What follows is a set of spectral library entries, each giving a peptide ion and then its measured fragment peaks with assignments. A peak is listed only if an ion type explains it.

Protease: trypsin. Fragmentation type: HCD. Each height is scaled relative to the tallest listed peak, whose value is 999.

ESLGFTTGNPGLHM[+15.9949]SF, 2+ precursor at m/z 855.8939
804.371 | 999 = y7
740.370 | 519 = y7-64
120.081 | 517 = Imm-F
537.214 | 387 = y4
312.155 | 386 = b3-18
369.176 | 337 = b4-18
199.071 | 290 = b2-18
1177.526 | 278 = y11
975.438 | 272 = y9
1113.529 | 269 = y11-64
1076.486 | 264 = y10
217.082 | 202 = b2
473.211 | 182 = y4-64
1317.619 | 161 = y13-64
1381.614 | 142 = y13
405.224 | 136 = internal PGLH
205.097 | 135 = internal GF
177.102 | 132 = internal GF-28
285.100 | 111 = internal HM[+15.9949]
918.410 | 105 = y8
516.245 | 99 = b5-18
387.189 | 97 = b4
189.087 | 91 = a2
306.145 | 90 = internal GFT
Probability correct: 0.99